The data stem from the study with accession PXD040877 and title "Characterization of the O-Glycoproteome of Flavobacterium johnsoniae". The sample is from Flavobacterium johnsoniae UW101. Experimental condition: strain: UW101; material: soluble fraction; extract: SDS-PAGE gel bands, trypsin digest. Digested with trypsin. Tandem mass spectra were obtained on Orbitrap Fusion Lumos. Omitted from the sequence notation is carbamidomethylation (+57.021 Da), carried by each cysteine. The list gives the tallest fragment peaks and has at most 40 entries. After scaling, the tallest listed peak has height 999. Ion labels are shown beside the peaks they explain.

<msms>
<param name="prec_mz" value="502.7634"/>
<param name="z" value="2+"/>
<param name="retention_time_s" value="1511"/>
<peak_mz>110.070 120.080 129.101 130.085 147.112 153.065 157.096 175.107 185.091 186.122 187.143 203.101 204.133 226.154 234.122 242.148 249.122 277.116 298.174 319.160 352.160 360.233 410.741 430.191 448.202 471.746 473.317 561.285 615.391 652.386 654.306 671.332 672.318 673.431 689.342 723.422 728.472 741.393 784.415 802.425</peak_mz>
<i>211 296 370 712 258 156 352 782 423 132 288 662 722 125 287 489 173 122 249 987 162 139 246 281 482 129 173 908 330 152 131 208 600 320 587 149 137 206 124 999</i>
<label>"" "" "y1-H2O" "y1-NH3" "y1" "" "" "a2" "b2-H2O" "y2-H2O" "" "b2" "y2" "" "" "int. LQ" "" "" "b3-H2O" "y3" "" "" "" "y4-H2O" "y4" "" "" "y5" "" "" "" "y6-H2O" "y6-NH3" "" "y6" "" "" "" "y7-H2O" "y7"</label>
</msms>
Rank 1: TTLQLEN[Deamidated]GK
Chance of being right: 0.99
Other candidates: none
Modifications: deamidation on N7; Formula: C42H73N11O17; Calculated mass: 1003.5186 Da; Precursor mass error: -6.3 ppm; Explained intensity: 70%; Bond coverage: 7 of 8; Source protein: Glycoside hydrolase family 92 (Fjoh_2715, A5FGD4); Taxon: Flavobacterium johnsoniae